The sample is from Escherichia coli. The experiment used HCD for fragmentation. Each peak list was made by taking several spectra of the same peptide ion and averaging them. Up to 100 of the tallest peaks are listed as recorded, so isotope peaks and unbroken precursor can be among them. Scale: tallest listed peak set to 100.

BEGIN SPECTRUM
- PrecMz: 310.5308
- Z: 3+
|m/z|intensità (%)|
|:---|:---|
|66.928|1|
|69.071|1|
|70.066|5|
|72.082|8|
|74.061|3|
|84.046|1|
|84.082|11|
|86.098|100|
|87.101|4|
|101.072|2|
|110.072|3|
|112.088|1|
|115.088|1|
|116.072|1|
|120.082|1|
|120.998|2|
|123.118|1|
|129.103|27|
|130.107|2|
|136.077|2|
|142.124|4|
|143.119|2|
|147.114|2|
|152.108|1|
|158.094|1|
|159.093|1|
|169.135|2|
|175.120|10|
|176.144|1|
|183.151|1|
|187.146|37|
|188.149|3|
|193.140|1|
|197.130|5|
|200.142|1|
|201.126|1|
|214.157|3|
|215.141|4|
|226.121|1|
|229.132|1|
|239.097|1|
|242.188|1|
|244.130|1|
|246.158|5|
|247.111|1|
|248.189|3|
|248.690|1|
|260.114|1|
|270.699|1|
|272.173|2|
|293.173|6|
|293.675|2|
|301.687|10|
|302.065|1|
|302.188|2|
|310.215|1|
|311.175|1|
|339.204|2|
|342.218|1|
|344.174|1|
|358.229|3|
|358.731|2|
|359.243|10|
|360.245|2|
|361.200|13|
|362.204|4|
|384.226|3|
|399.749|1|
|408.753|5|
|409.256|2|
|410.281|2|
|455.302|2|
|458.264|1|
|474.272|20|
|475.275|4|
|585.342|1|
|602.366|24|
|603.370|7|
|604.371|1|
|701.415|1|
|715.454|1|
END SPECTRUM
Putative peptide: LTIKDIAR
How sure: 99%
PTMs: none
Elemental formula: C41H76N12O12
Calculated mass: 928.5706 Da
Bond coverage: 7 of 7
From protein: HTH-type transcriptional regulator TreR (treR, P36673)
Location: 5-12
Order not shown by the fragments: none
Fragment annotation: 175.120 (y1) | 246.158 (y2) | 359.243 (y3) | 474.272 (y4) | 602.366 (y5) | 301.687 (y5^2) | 715.454 (y6) | 358.229 (y6^2) | 408.753 (y7^2) | 215.141 (b2) | 158.094 (y1-NH3) | 229.132 (y2-NH3) | 342.218 (y3-NH3) | 585.342 (y5-NH3) | 293.173 (y5-NH3^2) | 399.749 (y7-H2O^2) | 197.130 (b2-H2O) | 187.146 (a2) | 242.188 (int IK) | 244.130 (int KD) | 458.264 (int TIKD) | 74.061 (T immonium) | 84.082 (K-NH3 immonium) | 86.098 (L/I immonium) | 112.088 (R-NH3 immonium) | 87.101 (L/I immonium+i) | 188.149 (a2+i) | 293.675 (y5-NH3^2+i) | 302.188 (y5^2+i) | 358.731 (y6^2+i) | 360.245 (y3+i) | 409.256 (y7^2+i) | 475.275 (y4+i) | 603.370 (y5+i) | 604.371 (y5+2i)